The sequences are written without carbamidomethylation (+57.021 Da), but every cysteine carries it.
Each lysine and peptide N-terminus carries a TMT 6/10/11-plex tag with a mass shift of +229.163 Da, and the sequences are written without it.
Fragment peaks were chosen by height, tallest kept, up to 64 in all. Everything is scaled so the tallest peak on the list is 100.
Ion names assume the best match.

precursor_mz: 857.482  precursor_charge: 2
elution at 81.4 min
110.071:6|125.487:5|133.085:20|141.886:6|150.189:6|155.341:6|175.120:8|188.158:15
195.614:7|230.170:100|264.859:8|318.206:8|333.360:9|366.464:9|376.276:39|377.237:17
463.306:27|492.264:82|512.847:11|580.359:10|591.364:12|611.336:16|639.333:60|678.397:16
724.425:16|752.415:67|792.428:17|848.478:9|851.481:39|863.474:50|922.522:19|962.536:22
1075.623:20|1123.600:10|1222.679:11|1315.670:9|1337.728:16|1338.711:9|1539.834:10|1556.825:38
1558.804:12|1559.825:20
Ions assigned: 230.17 -> tag ion; 376.28 -> y1; 377.24 -> b1; 463.31 -> y2; 492.26 -> b2; 591.36 -> y3; 611.34 -> a3; 639.33 -> b3; 678.40 -> y4; 724.43 -> a4; 752.42 -> b4; 792.43 -> y5; 848.48 -> prec-H2O++; 851.48 -> b5; 863.47 -> y6; 922.52 -> b6; 962.54 -> y7; 1075.62 -> y8; 1123.60 -> b8; 1222.68 -> y9; 1337.73 -> y10
Match: FDFLVANSQSK (confident, 99%)
Elemental formula: C73[13C]8H126N16[15N]2O22 | Monoisotopic mass: 1712.9503 Da | Bonds covered: 10 of 10 | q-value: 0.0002 | Protein match: Synergin gamma (Synrg, Q5SV85) | Protein positions: 1029-1039 | Taxon: Mus musculus | Order not shown by the fragments: none

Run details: Organisms in this study: Homo sapiens and Mus musculus. Conditions of this sample: method: TMT isobaric labelling, high pH reversed-phase fractionation, nanoLC-MS/MS DDA; fraction: fraction 7. The sample was digested using trypsin. Fragmented using HCD.